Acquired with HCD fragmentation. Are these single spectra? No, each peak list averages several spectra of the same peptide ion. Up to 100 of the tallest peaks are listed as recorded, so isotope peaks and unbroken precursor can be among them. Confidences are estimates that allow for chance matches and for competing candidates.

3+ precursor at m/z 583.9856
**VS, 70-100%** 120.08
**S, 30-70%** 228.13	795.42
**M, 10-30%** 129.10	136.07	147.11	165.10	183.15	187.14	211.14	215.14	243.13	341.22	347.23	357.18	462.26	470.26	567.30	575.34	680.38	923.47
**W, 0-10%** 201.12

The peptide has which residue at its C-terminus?
Lysine [K].

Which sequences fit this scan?
INLEPIFQGYIDSLK, probability 0.99

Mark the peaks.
[(147.11, "y1 +K"), (347.23, "y3 +SL"), (462.26, "y4 +D"), (575.34, "y5 +I"), (795.42, "y7 +GY"), (923.47, "y8 +Q"), (228.13, "b2 +IN"), (341.22, "b3 +L"), (470.26, "b4 +E"), (129.10, "y1-H2O"), (183.15, "PI-CO internal"), (201.12, "SL internal"), (211.14, "PI internal"), (215.14, "LE-CO internal"), (243.13, "LE internal"), (357.18, "NLE internal"), (120.08, "imm. F"), (136.07, "imm. Y")]